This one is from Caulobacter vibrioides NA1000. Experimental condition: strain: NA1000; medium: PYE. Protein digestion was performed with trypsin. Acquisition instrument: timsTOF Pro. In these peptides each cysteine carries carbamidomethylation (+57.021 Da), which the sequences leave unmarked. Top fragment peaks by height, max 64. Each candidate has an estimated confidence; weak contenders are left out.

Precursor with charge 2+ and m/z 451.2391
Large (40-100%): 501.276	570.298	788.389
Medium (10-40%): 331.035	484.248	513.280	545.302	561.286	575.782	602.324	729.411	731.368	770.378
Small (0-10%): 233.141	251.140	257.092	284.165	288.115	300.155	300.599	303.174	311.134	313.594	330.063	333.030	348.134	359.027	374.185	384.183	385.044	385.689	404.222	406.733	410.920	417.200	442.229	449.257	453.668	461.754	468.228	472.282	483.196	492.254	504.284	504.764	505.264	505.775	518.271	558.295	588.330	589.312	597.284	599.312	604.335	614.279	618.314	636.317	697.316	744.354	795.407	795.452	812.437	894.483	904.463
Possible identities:
1. LGETPTAGR | confident
Chemical formula: C37H64N12O14
Calculated monoisotopic mass: 900.4665 Da
Explained intensity: 47%
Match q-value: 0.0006
Taxon: Caulobacter vibrioides
Residues the ladder does not order: A7-R9
Peaks accounted for: 303.174 = y(3), 404.222 = y(4), 501.276 = y(5), 251.140 = y(5)++, 602.324 = y(6), 731.368 = y(7), 788.389 = y(8), 300.155 = b(3), 484.248 = y(5)-NH3, 770.378 = y(8)-H2O, 385.689 = y(8)-H2O++, 442.229 = precursor-H2O++